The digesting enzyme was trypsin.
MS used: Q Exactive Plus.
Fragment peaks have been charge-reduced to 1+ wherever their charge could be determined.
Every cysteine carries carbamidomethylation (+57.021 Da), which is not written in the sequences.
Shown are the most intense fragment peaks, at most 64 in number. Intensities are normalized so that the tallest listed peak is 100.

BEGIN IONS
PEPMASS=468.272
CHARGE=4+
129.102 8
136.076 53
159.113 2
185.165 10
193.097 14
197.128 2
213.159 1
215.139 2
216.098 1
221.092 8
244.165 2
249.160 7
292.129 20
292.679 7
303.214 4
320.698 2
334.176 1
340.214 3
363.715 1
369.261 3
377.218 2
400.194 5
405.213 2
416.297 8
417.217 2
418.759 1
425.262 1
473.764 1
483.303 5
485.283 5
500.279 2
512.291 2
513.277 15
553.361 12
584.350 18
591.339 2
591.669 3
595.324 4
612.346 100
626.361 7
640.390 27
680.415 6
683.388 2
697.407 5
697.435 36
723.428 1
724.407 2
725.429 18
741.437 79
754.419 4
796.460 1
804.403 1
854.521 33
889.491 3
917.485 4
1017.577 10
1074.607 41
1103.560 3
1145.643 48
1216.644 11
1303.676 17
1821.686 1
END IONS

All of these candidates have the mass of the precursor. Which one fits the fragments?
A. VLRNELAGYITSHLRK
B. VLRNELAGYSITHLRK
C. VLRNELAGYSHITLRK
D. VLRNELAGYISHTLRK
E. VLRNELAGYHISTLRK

A fits best. A count of matched b and y ions gives 16 for A, 14 for B, 12 for C, 14 for D and 12 for E.

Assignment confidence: 0.99
Annotated peaks:
y1-H2O: 129.102
immonium Y: 136.076
a2: 185.165
internal GY-CO: 193.097
internal IT-H2O: 197.128
b2: 213.159
internal IT: 215.139
internal GY: 221.092
internal AGY: 292.129
y2: 303.214
y5(2+): 320.698
internal GYI: 334.176
b3: 369.261
internal RNE: 400.194
internal LAGY: 405.213
y3: 416.297
y7-H2O(2+): 418.759
b4: 483.303
internal LRNE: 513.277
y4: 553.361
a5: 584.350
b5-NH3: 595.324
b5: 612.346
y5: 640.390
a6: 697.435
y6-H2O: 723.428
y6-NH3: 724.407
b6: 725.429
y6: 741.437
b7: 796.460
y7: 854.521
y8: 1017.577
y9: 1074.607
y10: 1145.643